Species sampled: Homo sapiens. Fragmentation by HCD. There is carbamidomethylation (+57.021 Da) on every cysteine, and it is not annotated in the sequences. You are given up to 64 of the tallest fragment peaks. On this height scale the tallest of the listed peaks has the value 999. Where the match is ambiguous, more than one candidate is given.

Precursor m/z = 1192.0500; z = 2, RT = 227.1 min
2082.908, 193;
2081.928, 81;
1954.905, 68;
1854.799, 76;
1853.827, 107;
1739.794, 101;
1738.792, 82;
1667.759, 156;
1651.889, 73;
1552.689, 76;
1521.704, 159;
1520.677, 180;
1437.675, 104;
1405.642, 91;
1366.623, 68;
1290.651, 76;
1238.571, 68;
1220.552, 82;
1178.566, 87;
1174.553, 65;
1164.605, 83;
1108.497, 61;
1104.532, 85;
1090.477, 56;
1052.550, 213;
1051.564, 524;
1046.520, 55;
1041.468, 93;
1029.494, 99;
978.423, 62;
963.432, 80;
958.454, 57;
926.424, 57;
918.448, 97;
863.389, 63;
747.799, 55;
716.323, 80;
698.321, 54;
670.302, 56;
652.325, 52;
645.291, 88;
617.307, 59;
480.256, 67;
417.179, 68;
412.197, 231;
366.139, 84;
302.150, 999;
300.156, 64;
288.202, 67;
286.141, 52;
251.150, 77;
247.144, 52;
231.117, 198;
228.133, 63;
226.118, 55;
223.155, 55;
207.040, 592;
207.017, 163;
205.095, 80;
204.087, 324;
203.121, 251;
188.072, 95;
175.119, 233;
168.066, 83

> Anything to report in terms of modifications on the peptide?
No.

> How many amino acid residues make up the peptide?
20 residues in total.

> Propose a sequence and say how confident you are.
  VMEGLDAFDDLMQHTHIQPW - almost certain, 99%

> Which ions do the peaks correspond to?
302.150 -> y2; 203.121 -> a2; 412.197 -> y3-18; 231.117 -> b2; 1520.677 -> y12; 1667.759 -> y13; 1853.827 -> y15; 1739.794 -> y14 iso1; 1029.494 -> y8-17; 918.448 -> y7; 1041.468 -> b18^2; 1405.642 -> y11; 645.291 -> b6; 1738.792 -> y14; 2081.928 -> b18; 205.095 -> y1; 716.323 -> b7; 1290.651 -> y10; 417.179 -> b4; 480.256 -> internal-THIQ; 300.156 -> internal-EGL; 863.389 -> b8; 978.423 -> b9; 1046.520 -> y8; 698.321 -> b7-18; 286.141 -> internal-GLD